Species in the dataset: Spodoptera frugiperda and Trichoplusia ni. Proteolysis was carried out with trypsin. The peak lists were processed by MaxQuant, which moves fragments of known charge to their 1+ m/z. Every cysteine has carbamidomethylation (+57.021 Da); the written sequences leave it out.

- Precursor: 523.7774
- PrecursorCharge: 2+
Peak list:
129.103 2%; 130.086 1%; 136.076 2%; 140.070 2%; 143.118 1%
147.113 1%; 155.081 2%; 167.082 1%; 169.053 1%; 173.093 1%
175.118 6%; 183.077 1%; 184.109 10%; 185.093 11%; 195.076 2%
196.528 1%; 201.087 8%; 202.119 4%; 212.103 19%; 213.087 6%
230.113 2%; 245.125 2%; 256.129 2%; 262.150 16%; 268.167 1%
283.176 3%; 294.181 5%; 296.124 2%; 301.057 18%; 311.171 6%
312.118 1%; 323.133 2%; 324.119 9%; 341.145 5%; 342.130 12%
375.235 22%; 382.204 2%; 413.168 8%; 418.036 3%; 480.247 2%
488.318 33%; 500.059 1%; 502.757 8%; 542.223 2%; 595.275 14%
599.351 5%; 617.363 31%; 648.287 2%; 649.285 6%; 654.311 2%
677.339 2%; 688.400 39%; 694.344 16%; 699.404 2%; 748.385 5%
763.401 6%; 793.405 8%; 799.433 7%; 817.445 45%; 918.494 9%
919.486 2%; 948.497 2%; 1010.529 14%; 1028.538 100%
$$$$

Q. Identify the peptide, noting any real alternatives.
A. QTEAELLSR (prob. 99%)

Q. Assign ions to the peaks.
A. 817.45 = y7, 688.40 = y6, 488.32 = y4, 617.36 = y5, 375.24 = y3, 212.10 = b2-H2O, 262.15 = y2, 342.13 = b3-NH3, 918.49 = y8, 201.09 = int EA, 413.17 = b4-NH3, 799.43 = y7-H2O, 175.12 = y1, 213.09 = b2-NH3, 599.35 = y5-H2O, 341.15 = b3-H2O, 202.12 = a2, 654.31 = b6-H2O, 230.11 = b2, 245.13 = y2-NH3, 173.09 = int EA-CO, 183.08 = int EA-H2O

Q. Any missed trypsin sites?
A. No missed sites.

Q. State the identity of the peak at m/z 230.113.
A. That peak, m/z 230.113, is b2: the first 2 residues (QT), charge 1+.